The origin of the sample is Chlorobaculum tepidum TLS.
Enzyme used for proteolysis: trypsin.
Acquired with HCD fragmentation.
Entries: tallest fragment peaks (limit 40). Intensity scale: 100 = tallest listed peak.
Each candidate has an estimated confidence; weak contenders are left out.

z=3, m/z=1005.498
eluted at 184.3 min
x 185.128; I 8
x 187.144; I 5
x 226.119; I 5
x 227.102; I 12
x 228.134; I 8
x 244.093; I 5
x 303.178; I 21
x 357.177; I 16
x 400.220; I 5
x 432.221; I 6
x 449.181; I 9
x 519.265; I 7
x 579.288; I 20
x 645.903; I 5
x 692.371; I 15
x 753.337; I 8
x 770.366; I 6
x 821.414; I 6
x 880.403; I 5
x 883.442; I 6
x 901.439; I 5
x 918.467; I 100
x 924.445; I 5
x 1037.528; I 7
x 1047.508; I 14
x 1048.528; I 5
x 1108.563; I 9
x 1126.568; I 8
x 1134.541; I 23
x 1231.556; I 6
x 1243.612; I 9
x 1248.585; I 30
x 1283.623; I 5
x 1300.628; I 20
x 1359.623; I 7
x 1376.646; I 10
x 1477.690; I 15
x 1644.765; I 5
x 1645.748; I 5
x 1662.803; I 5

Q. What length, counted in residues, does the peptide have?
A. The peptide is 28 residues long.

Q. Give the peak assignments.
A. 303.178 -> y(2) | 432.221 -> y(3) | 579.288 -> y(4) | 692.371 -> y(5) | 821.414 -> y(6) | 918.467 -> y(7) | 1047.508 -> y(8) | 1134.541 -> y(9) | 1248.585 -> y(10) | 1376.646 -> y(11) | 1477.690 -> y(12) | 185.128 -> b(2) | 357.177 -> b(4) | 770.366 -> b(8) | 1126.568 -> b(12) | 901.439 -> y(7)-NH3 | 1231.556 -> y(10)-NH3 | 1359.623 -> y(11)-NH3 | 1644.765 -> y(14)-H2O | 1645.748 -> y(14)-NH3 | 753.337 -> b(8)-NH3 | 1037.528 -> b(11)-H2O | 1108.563 -> b(12)-H2O | 227.102 -> EP internal | 228.134 -> NL internal | 244.093 -> EN internal | 400.220 -> NLAT internal

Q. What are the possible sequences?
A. LAGDIGENLATAILNATQNSEPEIFEQR
Estimated confidence: 0.90

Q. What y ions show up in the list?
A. y2, y3, y4, y5, y6, y7, y8, y9, y10, y11 and y12.

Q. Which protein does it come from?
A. Pyruvate flavodoxin/ferrodoxin oxidoreductase (nifJ, Q8KC02), residues 909 to 936.

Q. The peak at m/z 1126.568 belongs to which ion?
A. The ion b(12) gives the peak at m/z 1126.568; it corresponds to the first 12 residues (LAGDIGENLATA), charge 1+.

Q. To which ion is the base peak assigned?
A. Peak m/z 918.467 -> y(7): the last 7 residues (PEIFEQR), charge 1+.